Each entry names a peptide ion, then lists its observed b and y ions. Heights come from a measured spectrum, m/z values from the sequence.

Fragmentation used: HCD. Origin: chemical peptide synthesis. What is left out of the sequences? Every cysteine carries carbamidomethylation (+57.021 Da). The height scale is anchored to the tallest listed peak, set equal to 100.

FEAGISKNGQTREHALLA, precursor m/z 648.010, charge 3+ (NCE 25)
203.1390 26 y2
277.1183 38 b2
348.1554 6 b3
405.1768 5 b4
518.2609 3 b5
605.3204 4 y11^2
669.3679 4 y12^2
709.8548 3 b13^2
712.8839 19 y13^2
733.3879 4 b7
769.4259 4 y14^2
778.3842 25 b14^2
797.9366 19 y15^2
813.9028 69 b15^2
833.4552 75 y16^2
870.4448 100 b16^2
897.9765 9 y17^2
926.9869 5 b17^2

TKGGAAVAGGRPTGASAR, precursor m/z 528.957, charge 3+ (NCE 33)
175.1190 6 y1
230.1499 8 b2
330.1772 3 y7^2
415.2299 3 b5
465.2492 3 y10^2
500.7678 11 y11^2
550.3020 6 y12^2
585.8206 15 y13^2
621.3391 13 y14^2
649.8499 45 y15^2
659.3471 4 y7
678.3605 100 y16^2

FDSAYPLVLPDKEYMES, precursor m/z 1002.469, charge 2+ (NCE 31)
106.0499 2 y1
235.0925 3 y2
263.1026 32 b2
350.1347 42 b3
366.1329 6 y3
421.1718 28 b4
556.2524 34 y9^2
584.2351 18 b5
658.2389 1 y5
681.2878 9 b6
710.8550 3 y12^2
786.3339 16 y6
792.3867 2 y13^2
794.3719 6 b7
901.3608 4 y7
998.4135 100 y8
1111.4976 47 y9
1210.5660 11 y10
1323.6500 5 y11
1420.7029 75 y12
1475.7417 2 b13
1583.7661 5 y13
1638.8051 3 b14
1654.8033 1 y14
1769.8455 2 b15

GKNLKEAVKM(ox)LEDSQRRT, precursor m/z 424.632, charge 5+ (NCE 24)
120.0655 5 y1
186.1237 29 b2
271.1765 11 b5^2
300.1666 17 b3
323.5344 2 b9^3
324.1828 100 y5^2
335.5088 3 y8^3
335.6978 19 b6^2
371.2163 7 b7^2
372.5462 11 b10^3
381.6963 33 y6^2
384.5206 21 y9^3
410.2409 18 b11^3
413.2507 29 b4
420.7505 10 b8^2
427.2190 27 y10^3
446.2176 66 y7^2
453.2551 5 b12^3
460.2418 24 y11^3
483.9208 60 y12^3
491.5974 32 b13^3
502.7596 96 y8^2
526.9350 95 y13^3
541.3456 12 b5
558.3157 3 b10^2
569.6333 10 y14^3
576.2773 33 y9^2
640.3248 9 y10^2
741.4254 3 b7
840.4938 10 b8